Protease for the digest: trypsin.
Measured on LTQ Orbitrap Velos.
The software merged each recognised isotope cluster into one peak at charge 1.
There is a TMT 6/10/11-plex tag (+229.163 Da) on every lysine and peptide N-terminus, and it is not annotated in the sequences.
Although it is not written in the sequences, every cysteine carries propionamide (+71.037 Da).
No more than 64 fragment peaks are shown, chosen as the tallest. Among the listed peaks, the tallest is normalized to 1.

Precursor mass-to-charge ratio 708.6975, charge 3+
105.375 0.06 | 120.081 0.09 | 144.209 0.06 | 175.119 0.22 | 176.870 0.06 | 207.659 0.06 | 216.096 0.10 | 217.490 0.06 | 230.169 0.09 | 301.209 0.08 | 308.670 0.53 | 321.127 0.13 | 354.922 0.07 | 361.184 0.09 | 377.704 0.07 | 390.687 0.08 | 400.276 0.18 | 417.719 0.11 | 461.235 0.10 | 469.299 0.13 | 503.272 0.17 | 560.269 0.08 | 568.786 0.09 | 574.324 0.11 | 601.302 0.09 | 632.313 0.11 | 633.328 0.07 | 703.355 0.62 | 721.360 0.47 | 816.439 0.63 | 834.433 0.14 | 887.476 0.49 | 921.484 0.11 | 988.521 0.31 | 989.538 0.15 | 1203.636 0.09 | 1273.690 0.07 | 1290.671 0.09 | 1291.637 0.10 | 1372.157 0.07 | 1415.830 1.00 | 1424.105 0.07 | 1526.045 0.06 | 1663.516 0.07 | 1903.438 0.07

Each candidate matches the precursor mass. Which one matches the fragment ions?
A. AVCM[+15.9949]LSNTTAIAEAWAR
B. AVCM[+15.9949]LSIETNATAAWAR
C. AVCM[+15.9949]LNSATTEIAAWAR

Answer: A, AVCM[+15.9949]LSNTTAIAEAWAR. How many b and y ions match? 12 for A, 8 for B and 8 for C.

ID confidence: confident, 99%
Fragment assignments:
175.12,y1
216.10,internal NT
230.17,cleaved tag
301.21,b1
400.28,b2
503.27,y4
574.32,b3
632.31,y5
703.36,y6
721.36,b4
816.44,y7
887.48,y8
921.48,b6
988.52,y9
1291.64,b10-NH3